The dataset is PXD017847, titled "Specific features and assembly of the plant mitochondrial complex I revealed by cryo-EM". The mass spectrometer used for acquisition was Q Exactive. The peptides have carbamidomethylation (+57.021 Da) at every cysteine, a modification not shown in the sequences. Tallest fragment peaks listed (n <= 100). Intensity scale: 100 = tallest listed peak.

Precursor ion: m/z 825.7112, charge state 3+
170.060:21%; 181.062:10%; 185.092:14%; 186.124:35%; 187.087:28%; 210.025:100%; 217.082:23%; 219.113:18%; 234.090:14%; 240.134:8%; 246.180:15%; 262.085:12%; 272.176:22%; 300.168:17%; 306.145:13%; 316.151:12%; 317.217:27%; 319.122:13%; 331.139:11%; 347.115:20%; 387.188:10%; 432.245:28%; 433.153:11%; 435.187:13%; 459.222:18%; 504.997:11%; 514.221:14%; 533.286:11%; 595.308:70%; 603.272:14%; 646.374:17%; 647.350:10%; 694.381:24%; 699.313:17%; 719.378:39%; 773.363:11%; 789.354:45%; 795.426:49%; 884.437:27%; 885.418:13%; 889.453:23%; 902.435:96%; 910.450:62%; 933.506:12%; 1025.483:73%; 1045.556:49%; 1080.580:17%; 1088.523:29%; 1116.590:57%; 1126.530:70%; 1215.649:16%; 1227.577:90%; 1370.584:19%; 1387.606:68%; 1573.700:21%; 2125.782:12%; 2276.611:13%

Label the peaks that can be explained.
246.180: y2
317.217: y3
432.245: y4
595.308: y5
694.381: y6
795.426: y7
910.450: y8
1025.483: y9
1126.530: y10
1227.577: y11
1387.606: y12
1573.700: y13
186.124: b2
459.222: b5
603.272: b7
789.354: b8
902.435: b9
1088.523: b10
1370.584: y12-17
884.437: b9-18
885.418: b9-17
217.082: int(TD)
234.090: int(CT-28)
262.085: int(CT)
272.176: int(WL-28)
300.168: int(WL)
316.151: int(DTV)
319.122: int(WC-28)
331.139: int(GSW)
347.115: int(WC)
433.153: int(TTDD)

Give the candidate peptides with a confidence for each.
GKSADGSWLWCTTDDTVYDAVK
Match probability: 99%

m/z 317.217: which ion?
The ion y3 accounts for m/z 317.217: the last 3 residues (AVK), charge 1+.

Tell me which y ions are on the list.
y2, y3, y4, y5, y6, y7, y8, y9, y10, y11, y12 and y13.

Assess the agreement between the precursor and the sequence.
theoretical_mz=825.7093; error=+2.3 ppm.